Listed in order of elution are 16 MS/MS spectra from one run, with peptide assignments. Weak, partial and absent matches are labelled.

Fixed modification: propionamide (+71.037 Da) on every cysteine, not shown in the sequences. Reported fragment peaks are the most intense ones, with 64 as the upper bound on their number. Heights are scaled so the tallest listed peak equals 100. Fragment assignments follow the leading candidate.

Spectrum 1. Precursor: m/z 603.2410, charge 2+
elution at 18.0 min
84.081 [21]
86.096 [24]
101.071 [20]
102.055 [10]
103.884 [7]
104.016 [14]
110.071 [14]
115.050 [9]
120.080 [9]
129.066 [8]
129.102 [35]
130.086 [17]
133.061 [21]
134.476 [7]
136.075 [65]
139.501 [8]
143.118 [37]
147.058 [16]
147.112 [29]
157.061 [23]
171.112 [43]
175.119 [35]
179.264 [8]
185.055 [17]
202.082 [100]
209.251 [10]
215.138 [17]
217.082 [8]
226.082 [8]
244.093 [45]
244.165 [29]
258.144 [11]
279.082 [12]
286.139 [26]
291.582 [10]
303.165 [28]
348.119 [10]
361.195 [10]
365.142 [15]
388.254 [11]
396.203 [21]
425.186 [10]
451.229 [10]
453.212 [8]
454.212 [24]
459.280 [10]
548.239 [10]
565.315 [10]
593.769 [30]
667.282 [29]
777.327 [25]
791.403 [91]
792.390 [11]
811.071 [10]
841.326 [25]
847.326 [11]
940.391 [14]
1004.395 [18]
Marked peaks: 147.112: y1 | 425.186: y3 | 667.282: y5 | 841.326: y6 | 1004.395: y7 | 202.082: b2 | 365.142: b3 | 129.102: y1-18 | 130.086: y1-17 | 940.391: y7-64 | 185.055: b2-17 | 348.119: b3-17 | 84.081: imm K-17 | 101.071: imm Q | 136.075: imm Y
Candidates:
1. SNYCNQMM(+15.99)K (50%)
2. SNYCNQM(+15.99)MK (50%)
Same sequence; the site is what is uncertain.

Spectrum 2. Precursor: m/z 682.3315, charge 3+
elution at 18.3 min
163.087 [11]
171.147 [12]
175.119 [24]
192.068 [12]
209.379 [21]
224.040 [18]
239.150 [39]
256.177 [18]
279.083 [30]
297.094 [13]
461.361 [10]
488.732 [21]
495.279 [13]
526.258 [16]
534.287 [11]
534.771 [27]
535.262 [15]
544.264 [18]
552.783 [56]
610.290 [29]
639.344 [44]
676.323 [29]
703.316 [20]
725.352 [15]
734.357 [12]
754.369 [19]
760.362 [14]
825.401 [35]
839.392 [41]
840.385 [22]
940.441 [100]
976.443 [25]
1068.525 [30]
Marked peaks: 175.119: y1 | 526.258: y4 | 639.344: y5 | 754.369: y6 | 825.401: y7 | 940.441: y8 | 1068.525: y9 | 534.771: y9^2 | 256.177: b2 | 725.352: b6 | 839.392: b7 | 976.443: b8 | 488.732: b8^2 | 552.783: b9^2 | 610.290: b10^2 | 703.316: b12^2 | 239.150: b2-17 | 544.264: b9-17^2 | 676.323: precursor-17^3
Candidates:
1. VRPNEENHKDADLYTSR at M+1 (99%)

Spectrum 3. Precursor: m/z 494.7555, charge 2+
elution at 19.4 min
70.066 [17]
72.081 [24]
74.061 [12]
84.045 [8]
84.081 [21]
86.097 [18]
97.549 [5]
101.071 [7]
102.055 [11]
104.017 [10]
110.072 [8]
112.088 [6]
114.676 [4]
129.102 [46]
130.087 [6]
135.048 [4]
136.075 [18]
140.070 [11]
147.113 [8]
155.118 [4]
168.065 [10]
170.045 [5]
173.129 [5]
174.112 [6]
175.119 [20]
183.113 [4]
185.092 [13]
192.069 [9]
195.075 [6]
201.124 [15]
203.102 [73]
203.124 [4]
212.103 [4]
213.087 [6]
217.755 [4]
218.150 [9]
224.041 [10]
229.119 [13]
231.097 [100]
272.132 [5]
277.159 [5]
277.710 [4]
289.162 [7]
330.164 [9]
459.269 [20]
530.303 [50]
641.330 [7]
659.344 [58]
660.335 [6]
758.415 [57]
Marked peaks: 175.119: y1 | 289.162: y2 | 459.269: y4 | 530.303: y5 | 659.344: y6 | 758.415: y7 | 231.097: b2 | 330.164: b3 | 272.132: y2-17 | 641.330: y6-18 | 213.087: b2-18 | 74.061: a1 | 203.102: a2 | 201.124: internal EV-28 | 229.119: internal EV | 72.081: imm V | 84.045: imm E-18 | 102.055: imm E | 112.088: imm R-17
Candidates:
1. TEVEAAVNR (99%)

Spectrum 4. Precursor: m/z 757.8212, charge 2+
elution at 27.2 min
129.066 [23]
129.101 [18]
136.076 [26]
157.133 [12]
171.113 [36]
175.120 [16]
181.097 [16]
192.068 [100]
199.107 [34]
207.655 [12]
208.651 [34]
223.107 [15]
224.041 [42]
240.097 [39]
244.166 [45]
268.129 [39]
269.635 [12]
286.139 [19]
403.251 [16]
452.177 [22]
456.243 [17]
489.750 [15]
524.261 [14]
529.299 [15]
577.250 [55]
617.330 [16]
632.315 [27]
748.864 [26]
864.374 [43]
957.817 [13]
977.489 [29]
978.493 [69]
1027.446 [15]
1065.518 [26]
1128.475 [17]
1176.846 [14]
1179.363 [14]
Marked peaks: 175.120: y1 | 577.250: y5 | 864.374: y7 | 1027.446: y8 | 1128.475: y9 | 240.097: b2-18 | 136.076: imm Y
Candidates:
1. EQETYCICGNGR (90%)

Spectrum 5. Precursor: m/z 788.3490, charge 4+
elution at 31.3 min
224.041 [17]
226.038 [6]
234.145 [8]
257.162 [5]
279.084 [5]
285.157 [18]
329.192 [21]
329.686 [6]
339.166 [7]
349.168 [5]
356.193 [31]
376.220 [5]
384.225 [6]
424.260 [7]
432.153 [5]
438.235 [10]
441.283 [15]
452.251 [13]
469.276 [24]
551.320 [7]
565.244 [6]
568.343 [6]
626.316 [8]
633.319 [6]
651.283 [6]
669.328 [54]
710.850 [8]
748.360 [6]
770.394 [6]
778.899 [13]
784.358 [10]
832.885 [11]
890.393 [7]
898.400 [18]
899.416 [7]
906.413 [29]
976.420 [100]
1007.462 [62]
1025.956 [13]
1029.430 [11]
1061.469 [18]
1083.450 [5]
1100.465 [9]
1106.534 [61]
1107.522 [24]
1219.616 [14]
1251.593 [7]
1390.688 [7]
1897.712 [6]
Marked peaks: 329.192: y3 | 669.328: y6 | 784.358: y7 | 898.400: y8 | 1029.430: y9 | 1100.465: y10 | 710.850: b14^2 | 832.885: b16^2 | 890.393: b17^2 | 976.420: b19^2 | 651.283: b19^3 | 1025.956: b20^2 | 1061.469: b21^2 | 1083.450: y10-17 | 285.157: internal GVQ | 432.153: internal AMND
Candidates:
1. SGRGGSGVQSSR(+28.03)FEEDDGDVAMNDPQDGPR (15%)
2. SGR(+28.03)GGSGVQSSRFEEDDGDVAMNDPQDGPR (15%)
Same sequence; the site is what is uncertain.

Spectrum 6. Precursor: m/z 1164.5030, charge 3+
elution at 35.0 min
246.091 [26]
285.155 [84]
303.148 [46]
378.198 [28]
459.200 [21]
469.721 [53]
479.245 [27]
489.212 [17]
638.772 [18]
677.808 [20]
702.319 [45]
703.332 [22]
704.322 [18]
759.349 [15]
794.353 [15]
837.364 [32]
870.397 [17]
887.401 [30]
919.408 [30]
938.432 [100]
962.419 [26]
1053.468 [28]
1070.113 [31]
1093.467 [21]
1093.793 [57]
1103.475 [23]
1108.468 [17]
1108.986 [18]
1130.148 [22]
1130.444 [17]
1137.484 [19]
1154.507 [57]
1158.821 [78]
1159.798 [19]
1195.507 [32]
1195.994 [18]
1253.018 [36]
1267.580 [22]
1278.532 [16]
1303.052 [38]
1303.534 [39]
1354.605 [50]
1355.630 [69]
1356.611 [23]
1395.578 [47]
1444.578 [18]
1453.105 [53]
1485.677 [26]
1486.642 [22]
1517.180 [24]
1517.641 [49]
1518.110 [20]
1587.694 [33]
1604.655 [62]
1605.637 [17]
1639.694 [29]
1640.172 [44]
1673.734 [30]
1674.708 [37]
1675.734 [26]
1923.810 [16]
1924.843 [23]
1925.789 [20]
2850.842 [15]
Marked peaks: 378.198: y4 | 479.245: y5 | 938.432: y8 | 469.721: y8^2 | 1053.468: y9 | 1154.507: y10 | 1267.580: y11 | 1354.605: y12 | 677.808: y12^2 | 1485.677: y13 | 1673.734: y15 | 837.364: y15^2 | 1923.810: y17 | 962.419: y17^2 | 285.155: b3 | 459.200: b4 | 702.319: b6 | 759.349: b7 | 887.401: b8 | 638.772: b11^2 | 1137.484: y10-17 | 489.212: internal ACKN(+0.98)
Candidates:
1. NVACKN(+0.98)GQTNCYQSYSTMSITDCRETGSSK at M+1 (80%)

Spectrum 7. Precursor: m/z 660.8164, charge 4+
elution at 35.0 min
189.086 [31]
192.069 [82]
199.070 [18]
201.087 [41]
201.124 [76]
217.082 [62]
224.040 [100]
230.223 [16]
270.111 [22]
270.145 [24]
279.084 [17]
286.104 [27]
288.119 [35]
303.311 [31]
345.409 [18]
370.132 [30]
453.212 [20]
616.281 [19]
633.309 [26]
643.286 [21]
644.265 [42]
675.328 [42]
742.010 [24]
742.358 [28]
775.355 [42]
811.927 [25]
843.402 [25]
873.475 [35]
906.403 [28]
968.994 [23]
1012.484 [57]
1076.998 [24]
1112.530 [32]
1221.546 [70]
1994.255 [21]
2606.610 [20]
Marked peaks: 775.355: y6 | 906.403: y7 | 1221.546: y10 | 675.328: y11^2 | 968.994: y17^2 | 1012.484: y18^2 | 1076.998: y19^2 | 1112.530: y20^2 | 742.010: y20^3 | 201.124: b2 | 270.145: b3-18 | 288.119: internal SEA
Candidates:
1. LSSEAESGSSEVKKPAFMDEEVQR (90%)

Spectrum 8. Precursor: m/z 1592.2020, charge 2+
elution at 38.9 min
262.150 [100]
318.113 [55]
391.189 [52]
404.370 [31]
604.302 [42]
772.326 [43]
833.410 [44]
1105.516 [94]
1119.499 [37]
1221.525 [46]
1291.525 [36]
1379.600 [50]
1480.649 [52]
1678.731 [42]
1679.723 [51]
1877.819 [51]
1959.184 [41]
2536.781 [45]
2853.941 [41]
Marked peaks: nothing assigned
Candidates: not identified

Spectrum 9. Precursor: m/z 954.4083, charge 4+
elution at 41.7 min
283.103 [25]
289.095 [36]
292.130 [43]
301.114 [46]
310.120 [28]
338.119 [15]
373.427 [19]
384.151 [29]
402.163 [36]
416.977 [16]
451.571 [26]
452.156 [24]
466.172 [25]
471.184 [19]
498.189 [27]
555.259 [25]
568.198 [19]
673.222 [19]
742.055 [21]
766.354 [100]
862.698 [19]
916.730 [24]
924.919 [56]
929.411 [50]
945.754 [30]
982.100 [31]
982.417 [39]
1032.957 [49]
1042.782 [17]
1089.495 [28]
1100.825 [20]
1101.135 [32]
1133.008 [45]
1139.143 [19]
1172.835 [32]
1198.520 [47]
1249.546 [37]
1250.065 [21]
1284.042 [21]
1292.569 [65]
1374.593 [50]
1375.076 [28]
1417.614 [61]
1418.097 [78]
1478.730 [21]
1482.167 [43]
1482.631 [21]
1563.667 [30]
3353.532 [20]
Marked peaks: 555.259: y4 | 766.354: y6 | 929.411: y7 | 924.919: y15^2 | 982.417: y16^2 | 1032.957: y17^2 | 1089.495: y18^2 | 1133.008: y19^2 | 1198.520: y20^2 | 1292.569: y22^2 | 1417.614: y24^2 | 301.114: b3 | 402.163: b4 | 1284.042: y22-17^2 | 283.103: b3-18 | 384.151: b4-18 | 498.189: b5-18 | 673.222: b6-17 | 289.095: internal NC | 452.156: internal NCY | 466.172: internal CYQ
Candidates:
1. N(+0.98)GQTNCYQSYSTMSITDCRETGSSKYPNCAYK (85%)

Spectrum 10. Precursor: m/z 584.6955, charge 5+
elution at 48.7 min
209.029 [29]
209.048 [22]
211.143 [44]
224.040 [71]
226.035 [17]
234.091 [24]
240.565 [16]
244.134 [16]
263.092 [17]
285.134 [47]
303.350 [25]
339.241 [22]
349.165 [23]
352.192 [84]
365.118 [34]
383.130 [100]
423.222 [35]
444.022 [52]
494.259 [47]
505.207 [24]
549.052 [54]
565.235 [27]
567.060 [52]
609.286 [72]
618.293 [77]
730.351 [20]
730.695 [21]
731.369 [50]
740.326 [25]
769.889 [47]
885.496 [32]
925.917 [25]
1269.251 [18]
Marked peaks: 423.222: y3 | 494.259: y4 | 609.286: y5 | 740.326: y6 | 925.917: y16^2 | 730.351: y19^3 | 505.207: b4 | 618.293: b5 | 731.369: b6 | 234.091: a2
Candidates:
1. SCKDLLPIKPESEKPISENMDAFEK (90%)

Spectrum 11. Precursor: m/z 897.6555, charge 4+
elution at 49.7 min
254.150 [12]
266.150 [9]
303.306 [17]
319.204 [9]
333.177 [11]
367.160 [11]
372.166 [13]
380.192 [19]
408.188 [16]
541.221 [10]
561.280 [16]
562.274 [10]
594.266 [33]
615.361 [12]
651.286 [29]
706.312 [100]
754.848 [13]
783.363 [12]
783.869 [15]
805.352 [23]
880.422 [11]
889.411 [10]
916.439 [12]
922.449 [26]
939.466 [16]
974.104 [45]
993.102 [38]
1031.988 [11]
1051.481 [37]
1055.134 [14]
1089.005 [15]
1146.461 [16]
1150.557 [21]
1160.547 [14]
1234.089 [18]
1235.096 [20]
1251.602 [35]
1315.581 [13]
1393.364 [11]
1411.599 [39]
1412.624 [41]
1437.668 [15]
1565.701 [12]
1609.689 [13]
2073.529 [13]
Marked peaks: 561.280: y4 | 805.352: y6 | 1146.461: y9 | 1411.599: y12 | 706.312: y12^2 | 254.150: b3 | 1565.701: b15 | 783.363: b15^2 | 408.188: b5-17 | 594.266: b6-17 | 651.286: b7-17 | 266.150: internal PPA | 367.160: internal PPGD | 783.869: b15^2 13C
Candidates:
1. GPVGNWGPPGDYPDRGGPPCKPPAPEDEDEAWR at M+1 (55%)
2. GPVGN(+0.98)WGPPGDYPDRGGPPCKPPAPEDEDEAWR (5%)
A deamidated peptide is hard to tell from a heavier isotope of the unmodified one.

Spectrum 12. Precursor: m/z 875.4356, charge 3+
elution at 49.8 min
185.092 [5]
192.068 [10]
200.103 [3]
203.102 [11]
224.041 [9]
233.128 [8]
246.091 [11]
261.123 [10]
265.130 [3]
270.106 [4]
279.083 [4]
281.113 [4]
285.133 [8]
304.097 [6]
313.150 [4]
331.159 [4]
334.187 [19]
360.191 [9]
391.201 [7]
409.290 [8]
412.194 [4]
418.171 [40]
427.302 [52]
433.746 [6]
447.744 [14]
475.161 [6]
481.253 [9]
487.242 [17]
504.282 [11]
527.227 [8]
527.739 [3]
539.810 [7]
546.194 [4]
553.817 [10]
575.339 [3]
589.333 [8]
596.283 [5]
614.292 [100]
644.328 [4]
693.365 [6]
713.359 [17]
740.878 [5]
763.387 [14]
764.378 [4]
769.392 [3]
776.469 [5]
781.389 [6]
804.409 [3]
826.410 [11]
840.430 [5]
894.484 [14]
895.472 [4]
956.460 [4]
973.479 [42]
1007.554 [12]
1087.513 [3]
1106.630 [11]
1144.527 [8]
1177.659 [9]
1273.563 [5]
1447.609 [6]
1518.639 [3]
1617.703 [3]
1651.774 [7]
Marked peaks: 281.113: y2 | 418.171: y3 | 614.292: y5 | 713.359: y6 | 973.479: y8 | 487.242: y8^2 | 1087.513: y9 | 1144.527: y10 | 1273.563: y11 | 1447.609: y12 | 1518.639: y13 | 1617.703: y14 | 203.102: b2 | 331.159: b3 | 644.328: b6 | 781.389: b7 | 391.201: b7^2 | 894.484: b8 | 447.744: b8^2 | 1007.554: b9 | 504.282: b9^2 | 1106.630: b10 | 553.817: b10^2 | 1177.659: b11 | 589.333: b11^2 | 740.878: b13^2 | 769.392: b14^2 | 826.410: b15^2 | 956.460: b17^2 | 596.283: y5-18 | 185.092: b2-18 | 313.150: b3-18 | 763.387: b7-18 | 764.378: b7-17 | 200.103: internal QA | 233.128: internal PY-28 | 246.091: internal AC | 261.123: internal PY | 285.133: internal HF | 304.097: internal CE | 334.187: internal PVH | 360.191: internal PYV | 475.161: internal CEGN | 481.253: internal PVHF | 693.365: internal PYVPVH
Candidates:
1. TTQANKHIIVACEGNPYVPVHFD (99%)

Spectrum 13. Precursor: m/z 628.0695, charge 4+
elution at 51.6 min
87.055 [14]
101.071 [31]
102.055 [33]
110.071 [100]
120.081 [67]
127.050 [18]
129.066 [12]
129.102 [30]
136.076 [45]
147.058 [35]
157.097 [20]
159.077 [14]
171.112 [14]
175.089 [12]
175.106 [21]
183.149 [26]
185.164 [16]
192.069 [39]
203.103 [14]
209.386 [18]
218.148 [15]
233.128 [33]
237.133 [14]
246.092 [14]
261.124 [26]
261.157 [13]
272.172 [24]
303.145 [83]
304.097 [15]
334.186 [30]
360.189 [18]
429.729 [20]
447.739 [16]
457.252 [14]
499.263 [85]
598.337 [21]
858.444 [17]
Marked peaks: 303.145: y2 | 499.263: y4 | 598.337: y5 | 858.444: y7 | 429.729: y7^2 | 203.103: b2 | 447.739: b8^2 | 175.106: a2 | 171.112: internal VA | 233.128: internal PY-28 | 237.133: internal VH | 246.092: internal AC | 261.124: internal PY | 304.097: internal CE | 334.186: internal PVH | 360.189: internal PYV | 87.055: imm N | 101.071: imm Q | 102.055: imm E | 110.071: imm H | 120.081: imm F | 136.076: imm Y
Candidates:
1. TTQANKHIIVACEGNPYVPVHF (90%)

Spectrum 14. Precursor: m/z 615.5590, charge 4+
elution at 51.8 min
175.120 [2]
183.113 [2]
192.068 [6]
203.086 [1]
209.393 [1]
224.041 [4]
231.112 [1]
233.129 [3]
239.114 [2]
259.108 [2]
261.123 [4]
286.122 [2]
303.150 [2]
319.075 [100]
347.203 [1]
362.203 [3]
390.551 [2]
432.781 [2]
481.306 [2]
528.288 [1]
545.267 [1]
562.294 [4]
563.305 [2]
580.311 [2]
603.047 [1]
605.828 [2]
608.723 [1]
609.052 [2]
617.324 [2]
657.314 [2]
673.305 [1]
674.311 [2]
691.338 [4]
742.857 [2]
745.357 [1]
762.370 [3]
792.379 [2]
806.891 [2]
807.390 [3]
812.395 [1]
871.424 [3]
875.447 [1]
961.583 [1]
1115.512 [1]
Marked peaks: 175.120: y1 | 347.203: y3 | 562.294: y5 | 691.338: y6 | 762.370: y7 | 875.447: y8 | 239.114: b2 | 580.311: b5 | 812.395: b7 | 742.857: b13^2 | 792.379: b14^2 | 545.267: y5-17 | 674.311: y6-17 | 745.357: y7-17
Candidates:
1. HTLVETMNEKTEAVLAENTTAR at M+1 (90%)

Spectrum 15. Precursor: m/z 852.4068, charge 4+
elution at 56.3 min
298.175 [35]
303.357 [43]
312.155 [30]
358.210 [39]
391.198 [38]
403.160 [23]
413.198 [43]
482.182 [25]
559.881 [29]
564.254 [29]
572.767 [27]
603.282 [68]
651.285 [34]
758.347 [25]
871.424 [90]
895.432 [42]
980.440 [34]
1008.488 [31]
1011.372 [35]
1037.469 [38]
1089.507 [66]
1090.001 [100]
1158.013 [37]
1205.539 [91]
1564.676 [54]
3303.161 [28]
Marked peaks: 564.254: y5 | 651.285: y6 | 980.440: y9 | 1205.539: y11 | 603.282: y11^2 | 1564.676: y14 | 1089.507: y20^2 | 298.175: b3 | 413.198: b4 | 312.155: internal PVD | 1090.001: y20^2 13C
Candidates:
1. TPVDFYPSALHPSGLMKPMMPQESLSGTGCR at M+1 (90%)

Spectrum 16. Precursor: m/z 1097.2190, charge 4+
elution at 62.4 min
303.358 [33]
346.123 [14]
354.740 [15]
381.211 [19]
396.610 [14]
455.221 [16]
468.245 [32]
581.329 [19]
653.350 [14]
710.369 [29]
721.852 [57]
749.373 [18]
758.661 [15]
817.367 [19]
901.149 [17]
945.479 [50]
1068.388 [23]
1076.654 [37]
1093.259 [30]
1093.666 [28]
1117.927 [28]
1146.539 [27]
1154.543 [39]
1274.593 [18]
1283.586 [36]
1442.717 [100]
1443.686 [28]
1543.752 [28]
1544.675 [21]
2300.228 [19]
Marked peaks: 381.211: y3 | 468.245: y4 | 581.329: y5 | 710.369: y6 | 1154.543: y10 | 1283.586: y11 | 1068.388: b17^2 | 1117.927: b18^2 | 346.123: internal TED
Candidates:
1. TCNCETEDYGEKFDENDVITCFANFETDEVELSYAK at M+1 (60%)

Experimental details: The sample material stems from Mus musculus. The study asks which proteins preferentially bind active ARHGAP36 isoform 2, a Gli-activating GAP-like protein. NIH-3T3 fibroblasts were retrovirally transduced with LAP-tagged wild-type or inactive L317P mutant ARHGAP36, and interactors were isolated by tandem affinity purification and compared by spectral counting. Proteins were subjected to digestion with trypsin.